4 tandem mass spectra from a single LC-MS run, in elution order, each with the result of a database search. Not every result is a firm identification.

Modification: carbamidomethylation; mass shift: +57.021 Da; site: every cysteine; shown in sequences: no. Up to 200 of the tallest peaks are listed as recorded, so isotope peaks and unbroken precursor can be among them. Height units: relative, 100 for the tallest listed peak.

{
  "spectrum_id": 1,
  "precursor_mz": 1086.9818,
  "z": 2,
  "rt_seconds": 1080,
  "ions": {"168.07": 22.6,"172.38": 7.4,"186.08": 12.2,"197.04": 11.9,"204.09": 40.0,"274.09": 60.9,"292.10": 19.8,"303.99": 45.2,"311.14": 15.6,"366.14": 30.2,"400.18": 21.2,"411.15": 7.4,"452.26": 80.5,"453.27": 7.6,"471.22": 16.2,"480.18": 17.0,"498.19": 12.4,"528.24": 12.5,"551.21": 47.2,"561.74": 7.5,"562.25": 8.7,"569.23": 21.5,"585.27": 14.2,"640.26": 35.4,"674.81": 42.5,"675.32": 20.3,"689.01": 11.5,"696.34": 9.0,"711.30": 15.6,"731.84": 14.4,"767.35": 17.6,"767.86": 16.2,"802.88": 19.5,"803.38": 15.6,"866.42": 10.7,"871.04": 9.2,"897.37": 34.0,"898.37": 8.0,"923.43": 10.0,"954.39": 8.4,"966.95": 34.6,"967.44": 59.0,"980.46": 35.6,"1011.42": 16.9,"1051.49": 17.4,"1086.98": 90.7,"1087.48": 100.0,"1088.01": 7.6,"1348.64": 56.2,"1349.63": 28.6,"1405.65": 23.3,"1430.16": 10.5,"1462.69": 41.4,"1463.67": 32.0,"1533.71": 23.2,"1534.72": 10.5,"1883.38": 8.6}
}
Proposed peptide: FM(ox)DLDELQNQGRSDGFER (low)
Interpreted peaks:
- 866.42: y7
- 923.43: y8
- 1051.49: y9
- 1086.98: precursor^2
- 1087.48: precursor^2 iso1
- 1463.67: b12

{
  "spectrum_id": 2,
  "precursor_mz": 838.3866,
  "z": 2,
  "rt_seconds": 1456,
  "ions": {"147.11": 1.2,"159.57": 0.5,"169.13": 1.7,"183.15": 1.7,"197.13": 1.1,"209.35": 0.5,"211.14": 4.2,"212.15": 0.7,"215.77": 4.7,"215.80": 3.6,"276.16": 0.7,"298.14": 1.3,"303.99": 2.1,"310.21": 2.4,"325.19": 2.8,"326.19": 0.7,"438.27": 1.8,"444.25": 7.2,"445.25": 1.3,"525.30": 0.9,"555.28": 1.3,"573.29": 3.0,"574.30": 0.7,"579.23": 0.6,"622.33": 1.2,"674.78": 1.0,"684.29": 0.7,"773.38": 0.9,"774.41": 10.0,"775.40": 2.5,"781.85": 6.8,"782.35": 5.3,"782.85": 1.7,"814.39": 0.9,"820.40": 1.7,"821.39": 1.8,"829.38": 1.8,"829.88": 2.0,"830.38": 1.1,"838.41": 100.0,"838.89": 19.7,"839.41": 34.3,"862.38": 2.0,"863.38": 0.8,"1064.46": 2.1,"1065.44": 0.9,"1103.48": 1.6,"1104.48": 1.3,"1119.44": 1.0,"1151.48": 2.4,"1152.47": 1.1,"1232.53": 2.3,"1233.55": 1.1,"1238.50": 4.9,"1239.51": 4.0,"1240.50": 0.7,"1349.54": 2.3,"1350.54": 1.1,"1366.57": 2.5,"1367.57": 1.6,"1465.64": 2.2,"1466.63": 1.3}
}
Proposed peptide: IPVQSSSDSSDEPAEK (very high)
PTMs: none; Order taken from the database: S6-D8, S9-D11, P13-A14
Interpreted peaks:
- 147.11: y1
- 169.13: PV-CO internal
- 183.15: a2
- 197.13: PV internal
- 211.14: b2
- 212.15: b2 iso1
- 276.16: y2
- 298.14: EPA internal
- 310.21: b3
- 325.19: PVQ internal
- 326.19: PVQ internal iso1
- 438.27: b4
- 444.25: y4
- 445.25: y4 iso1
- 525.30: b5
- 555.28: y5-H2O
- 573.29: y5
- 674.78: y13-H2O^2
- 781.85: y15^2
- 782.35: y15^2 iso1
- 782.85: y15^2 iso2
- 814.39: b8
- 829.38: precursor-H2O^2
- 829.88: precursor-NH3^2
- 830.38: precursor-NH3^2 iso1
- 862.38: y8
- 863.38: y8 iso1
- 1103.48: b11
- 1104.48: b11 iso1
- 1151.48: y11
- 1152.47: y11 iso1
- 1232.53: b12
- 1233.55: b12 iso1
- 1238.50: y12
- 1239.51: y12 iso1
- 1349.54: y13-NH3
- 1350.54: y13-NH3 iso1
- 1366.57: y13
- 1367.57: y13 iso1
- 1465.64: y14

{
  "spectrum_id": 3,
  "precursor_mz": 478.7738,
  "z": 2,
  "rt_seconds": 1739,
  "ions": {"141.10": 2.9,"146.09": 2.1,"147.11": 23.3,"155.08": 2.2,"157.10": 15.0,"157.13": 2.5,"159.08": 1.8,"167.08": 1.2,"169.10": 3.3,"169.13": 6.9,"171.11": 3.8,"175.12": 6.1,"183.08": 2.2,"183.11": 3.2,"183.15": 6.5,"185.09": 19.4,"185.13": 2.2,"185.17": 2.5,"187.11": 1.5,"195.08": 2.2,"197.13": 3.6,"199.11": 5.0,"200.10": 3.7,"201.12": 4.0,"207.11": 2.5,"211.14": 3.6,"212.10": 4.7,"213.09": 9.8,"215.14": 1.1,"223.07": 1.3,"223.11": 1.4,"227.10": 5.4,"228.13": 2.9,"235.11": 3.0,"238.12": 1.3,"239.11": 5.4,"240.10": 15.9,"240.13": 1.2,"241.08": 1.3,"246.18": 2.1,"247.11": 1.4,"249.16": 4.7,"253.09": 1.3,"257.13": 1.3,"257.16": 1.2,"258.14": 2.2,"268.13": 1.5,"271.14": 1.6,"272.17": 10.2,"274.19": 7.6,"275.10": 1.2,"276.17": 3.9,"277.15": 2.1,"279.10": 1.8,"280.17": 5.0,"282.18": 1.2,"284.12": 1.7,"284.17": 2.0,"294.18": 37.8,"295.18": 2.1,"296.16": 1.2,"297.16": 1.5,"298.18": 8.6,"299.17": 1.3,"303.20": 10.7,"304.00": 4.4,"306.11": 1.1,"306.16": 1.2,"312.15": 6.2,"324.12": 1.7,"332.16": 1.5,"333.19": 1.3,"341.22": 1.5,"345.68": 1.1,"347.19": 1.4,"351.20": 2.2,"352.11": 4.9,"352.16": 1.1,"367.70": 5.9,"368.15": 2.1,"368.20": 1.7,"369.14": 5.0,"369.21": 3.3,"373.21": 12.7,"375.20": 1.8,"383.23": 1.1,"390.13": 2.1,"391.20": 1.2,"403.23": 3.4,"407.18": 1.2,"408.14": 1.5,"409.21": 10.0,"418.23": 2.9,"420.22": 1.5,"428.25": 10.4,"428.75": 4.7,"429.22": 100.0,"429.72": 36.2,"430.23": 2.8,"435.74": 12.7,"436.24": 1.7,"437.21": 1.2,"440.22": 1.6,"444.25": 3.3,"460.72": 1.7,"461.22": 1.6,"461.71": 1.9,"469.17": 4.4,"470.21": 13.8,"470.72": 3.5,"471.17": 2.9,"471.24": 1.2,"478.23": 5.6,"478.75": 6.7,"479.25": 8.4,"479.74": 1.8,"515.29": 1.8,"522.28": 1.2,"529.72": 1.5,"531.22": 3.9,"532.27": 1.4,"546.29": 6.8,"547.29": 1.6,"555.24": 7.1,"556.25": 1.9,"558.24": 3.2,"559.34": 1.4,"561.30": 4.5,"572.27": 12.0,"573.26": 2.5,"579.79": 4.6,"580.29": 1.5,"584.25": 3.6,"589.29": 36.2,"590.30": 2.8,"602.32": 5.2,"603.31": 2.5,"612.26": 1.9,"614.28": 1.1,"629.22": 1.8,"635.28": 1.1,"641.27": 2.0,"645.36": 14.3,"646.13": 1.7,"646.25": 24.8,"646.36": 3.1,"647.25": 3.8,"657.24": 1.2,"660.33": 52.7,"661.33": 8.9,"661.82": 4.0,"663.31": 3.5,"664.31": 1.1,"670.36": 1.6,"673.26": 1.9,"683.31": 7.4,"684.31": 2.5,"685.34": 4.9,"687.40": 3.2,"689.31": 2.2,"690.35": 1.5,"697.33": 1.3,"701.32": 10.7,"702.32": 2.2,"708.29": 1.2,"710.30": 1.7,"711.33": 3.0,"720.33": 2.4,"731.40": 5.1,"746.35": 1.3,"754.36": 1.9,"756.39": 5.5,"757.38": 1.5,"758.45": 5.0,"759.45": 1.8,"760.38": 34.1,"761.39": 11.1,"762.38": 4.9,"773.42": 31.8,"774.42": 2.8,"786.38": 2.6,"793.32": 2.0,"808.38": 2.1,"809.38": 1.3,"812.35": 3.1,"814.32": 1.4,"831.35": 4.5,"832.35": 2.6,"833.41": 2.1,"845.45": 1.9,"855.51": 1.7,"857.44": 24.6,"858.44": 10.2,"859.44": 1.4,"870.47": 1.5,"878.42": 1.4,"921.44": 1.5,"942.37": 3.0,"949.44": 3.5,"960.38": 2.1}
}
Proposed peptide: TPAQIVAEK (high)
PTMs: none; Taxon: Bos taurus; Order taken from the database: I5-V6, A7-E8
Interpreted peaks:
- 147.11: y1
- 171.11: a2
- 199.11: b2
- 258.14: y2-H2O
- 347.19: y3
- 428.25: y8^2
- 428.75: y8^2 iso1
- 559.34: y5
- 687.40: y6
Probable second peptide in the scan: SPLAGEEVR/2 at m/z 479.25, with y1 175.12, b2 185.09, y2 274.19, b3 298.18, b4 369.21, y3 403.23, y4 532.27, y5 589.29, y6 660.33, y7 773.42, y8 870.47

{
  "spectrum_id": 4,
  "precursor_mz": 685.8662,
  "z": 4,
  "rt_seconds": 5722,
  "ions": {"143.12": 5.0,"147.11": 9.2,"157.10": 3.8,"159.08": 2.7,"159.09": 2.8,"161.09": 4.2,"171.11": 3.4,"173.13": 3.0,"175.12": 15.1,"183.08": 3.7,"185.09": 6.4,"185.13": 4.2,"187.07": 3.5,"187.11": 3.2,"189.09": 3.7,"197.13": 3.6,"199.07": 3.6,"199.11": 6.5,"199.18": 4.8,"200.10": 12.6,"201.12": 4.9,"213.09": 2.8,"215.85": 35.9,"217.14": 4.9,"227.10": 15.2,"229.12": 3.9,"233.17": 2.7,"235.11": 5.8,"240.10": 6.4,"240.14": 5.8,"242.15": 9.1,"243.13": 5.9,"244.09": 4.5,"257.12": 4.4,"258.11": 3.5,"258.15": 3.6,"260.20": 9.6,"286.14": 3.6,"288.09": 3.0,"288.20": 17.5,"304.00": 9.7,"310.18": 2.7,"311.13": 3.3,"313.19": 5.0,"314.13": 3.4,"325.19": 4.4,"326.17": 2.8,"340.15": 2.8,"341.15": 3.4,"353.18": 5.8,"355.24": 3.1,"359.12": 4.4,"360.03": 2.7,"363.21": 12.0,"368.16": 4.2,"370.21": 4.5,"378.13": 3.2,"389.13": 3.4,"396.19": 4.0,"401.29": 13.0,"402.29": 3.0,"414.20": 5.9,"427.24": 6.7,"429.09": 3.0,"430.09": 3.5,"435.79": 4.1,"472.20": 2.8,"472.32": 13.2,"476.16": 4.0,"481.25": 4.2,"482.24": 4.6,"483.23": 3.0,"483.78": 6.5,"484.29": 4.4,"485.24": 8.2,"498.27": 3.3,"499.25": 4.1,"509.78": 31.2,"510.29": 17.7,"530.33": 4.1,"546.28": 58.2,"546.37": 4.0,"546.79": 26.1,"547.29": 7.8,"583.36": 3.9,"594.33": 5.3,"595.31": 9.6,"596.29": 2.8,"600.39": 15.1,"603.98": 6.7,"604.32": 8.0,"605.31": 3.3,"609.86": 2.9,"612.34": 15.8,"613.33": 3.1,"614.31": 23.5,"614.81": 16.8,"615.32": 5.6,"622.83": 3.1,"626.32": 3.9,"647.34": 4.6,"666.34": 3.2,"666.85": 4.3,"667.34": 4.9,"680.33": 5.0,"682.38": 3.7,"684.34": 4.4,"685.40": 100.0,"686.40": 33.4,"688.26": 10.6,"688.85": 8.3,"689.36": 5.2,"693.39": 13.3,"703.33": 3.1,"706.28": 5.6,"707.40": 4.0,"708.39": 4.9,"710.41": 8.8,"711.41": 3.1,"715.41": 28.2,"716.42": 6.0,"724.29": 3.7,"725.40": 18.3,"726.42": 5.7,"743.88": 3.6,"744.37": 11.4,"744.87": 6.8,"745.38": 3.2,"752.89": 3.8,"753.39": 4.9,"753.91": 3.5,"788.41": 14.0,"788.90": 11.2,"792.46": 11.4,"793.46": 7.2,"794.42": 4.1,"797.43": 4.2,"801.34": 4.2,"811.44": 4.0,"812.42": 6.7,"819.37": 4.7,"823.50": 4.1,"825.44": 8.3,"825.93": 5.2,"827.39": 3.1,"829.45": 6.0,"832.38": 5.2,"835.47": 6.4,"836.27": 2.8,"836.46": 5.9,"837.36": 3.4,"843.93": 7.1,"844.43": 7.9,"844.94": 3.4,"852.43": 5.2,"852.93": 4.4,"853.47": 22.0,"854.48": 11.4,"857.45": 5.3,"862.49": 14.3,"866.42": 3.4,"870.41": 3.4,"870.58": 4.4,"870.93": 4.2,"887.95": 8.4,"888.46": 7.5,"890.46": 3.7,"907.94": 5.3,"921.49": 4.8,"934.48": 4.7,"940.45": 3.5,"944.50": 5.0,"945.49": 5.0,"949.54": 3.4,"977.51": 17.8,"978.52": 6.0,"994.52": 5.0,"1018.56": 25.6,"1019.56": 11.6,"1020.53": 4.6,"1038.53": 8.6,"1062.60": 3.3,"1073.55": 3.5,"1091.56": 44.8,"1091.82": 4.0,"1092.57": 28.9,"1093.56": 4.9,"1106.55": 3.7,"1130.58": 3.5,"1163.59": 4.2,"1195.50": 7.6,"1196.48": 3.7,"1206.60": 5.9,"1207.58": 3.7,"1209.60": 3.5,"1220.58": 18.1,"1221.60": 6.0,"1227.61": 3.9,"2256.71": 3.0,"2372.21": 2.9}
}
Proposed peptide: QQLEILQLAQAQGLDPPSHHFELK (very high)
PTMs: none; Taxon: Bos taurus; Order taken from the database: L6-Q7, G13-L14, P17-E22
Interpreted peaks:
- 147.11: y1
- 240.10: b2-NH3
- 257.12: b2
- 260.20: y2
- 286.14: GLD internal
- 313.19: QLA internal
- 326.17: LDP internal
- 353.18: b3-NH3
- 355.24: ILQ internal
- 370.21: b3
- 414.20: QGLD internal
- 481.25: b4-H2O
- 499.25: b4
- 546.28: y9^2
- 546.79: y9^2 iso1
- 547.29: y9^2 iso2
- 594.33: b5-H2O
- 595.31: b5-NH3
- 612.34: b5
- 688.85: y12^2
- 689.36: y12^2 iso1
- 703.33: PPSHHF internal
- 708.39: b6-NH3
- 743.88: y13-H2O^2
- 744.37: y13-NH3^2
- 744.87: y13-NH3^2 iso1
- 745.38: y13-NH3^2 iso2
- 752.89: y13^2
- 753.39: y13^2 iso1
- 788.41: y14^2
- 835.47: b7-H2O
- 836.46: b7-NH3
- 843.93: y15-NH3^2
- 844.43: y15-NH3^2 iso1
- 852.43: y15^2
- 852.93: y15^2 iso1
- 853.47: b7
- 854.48: b7 iso1
- 887.95: y16^2
- 944.50: y17^2
- 949.54: b8-NH3
- 994.52: y8
- 1073.55: y9-H2O
- 1091.56: y9
- 1092.57: y9 iso1
- 1093.56: y9 iso2
- 1206.60: y10
Probable second peptide in the scan: DAANLLNDALAIR/2 at m/z 685.38, with y1 175.12, b2 187.07, b3 258.11, y2 288.20, y4 472.32, b5 485.24, b8 827.39

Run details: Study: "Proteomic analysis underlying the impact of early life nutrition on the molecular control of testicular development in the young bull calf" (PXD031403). Biological source: Bos taurus. Sample details: material: testes parenchyma. Proteolysis: trypsin. Tandem mass spectra were obtained on Q Exactive by means of HCD fragmentation.